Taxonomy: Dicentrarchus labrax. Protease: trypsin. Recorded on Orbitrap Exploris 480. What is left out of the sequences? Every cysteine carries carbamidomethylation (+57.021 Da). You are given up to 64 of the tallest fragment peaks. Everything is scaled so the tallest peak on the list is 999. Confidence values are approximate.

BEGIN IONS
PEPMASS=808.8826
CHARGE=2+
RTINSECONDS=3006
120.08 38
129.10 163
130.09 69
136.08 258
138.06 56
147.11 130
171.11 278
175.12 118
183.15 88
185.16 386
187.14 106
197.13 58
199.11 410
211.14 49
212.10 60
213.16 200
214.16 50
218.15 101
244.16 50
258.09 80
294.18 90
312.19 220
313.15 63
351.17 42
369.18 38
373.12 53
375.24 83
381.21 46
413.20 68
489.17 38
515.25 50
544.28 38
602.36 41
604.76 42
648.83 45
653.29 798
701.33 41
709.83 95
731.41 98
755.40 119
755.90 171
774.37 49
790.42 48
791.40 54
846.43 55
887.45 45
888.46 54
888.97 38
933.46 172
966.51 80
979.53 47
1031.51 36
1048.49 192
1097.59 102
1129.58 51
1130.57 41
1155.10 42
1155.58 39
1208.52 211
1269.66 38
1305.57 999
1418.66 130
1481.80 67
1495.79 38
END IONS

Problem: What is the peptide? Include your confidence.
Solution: TPLPCDSDENISIR (very high, 99%)

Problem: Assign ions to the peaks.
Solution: a2 (171.11), y1 (175.12), int PL-CO (183.15), b2 (199.11), int PL (211.14), int PC (258.09), b3-H2O (294.18), b3 (312.19), int PCD (373.12), y3 (375.24), y5 (602.36), y10^2+ (604.76), y11^2+ (653.29), y12^2+ (709.83), y6 (731.41), y7 (846.43), y8 (933.46), y9 (1048.49), y10 (1208.52), y11 (1305.57), y12 (1418.66)